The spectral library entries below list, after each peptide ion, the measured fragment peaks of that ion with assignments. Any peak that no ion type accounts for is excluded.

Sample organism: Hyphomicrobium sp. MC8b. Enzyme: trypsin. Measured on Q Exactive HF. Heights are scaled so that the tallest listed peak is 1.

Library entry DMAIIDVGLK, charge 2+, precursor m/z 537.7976
219.08 : 1.00 <a2>
247.07 : 0.68 <b2>
86.10 : 0.54 <Imm-L/I>
416.29 : 0.38 <y4>
644.40 : 0.28 <y6>
317.22 : 0.27 <y3>
147.11 : 0.26 <y1>
84.08 : 0.22 <Imm-K-NH3>
318.11 : 0.21 <b3>
129.10 : 0.21 <y1-H2O>
157.13 : 0.20 <int. AI-CO>
531.31 : 0.17 <y5>
272.12 : 0.13 <int. DVG>
385.21 : 0.13 <int. IDVG>
757.48 : 0.12 <y7>
185.13 : 0.11 <int. AI>
130.09 : 0.11 <y1-NH3>
828.52 : 0.11 <y8>
260.20 : 0.09 <y2>
104.05 : 0.08 <Imm-M>
229.12 : 0.07 <int. ID>
342.20 : 0.07 <int. IID>
143.12 : 0.06 <int. GL-CO>
413.24 : 0.06 <int. AIID>
88.04 : 0.03 <a1>
199.18 : 0.02 <int. II-CO>
201.12 : 0.02 <int. ID-CO>
215.10 : 0.02 <int. DV>
229.07 : 0.02 <b2-H2O>
227.18 : 0.02 <int. II>
171.11 : 0.02 <int. GL>
270.18 : 0.02 <int. VGL>
431.20 : 0.02 <b4>
187.11 : 0.02 <int. DV-CO>
298.21 : 0.02 <int. AII>
How sure: 99%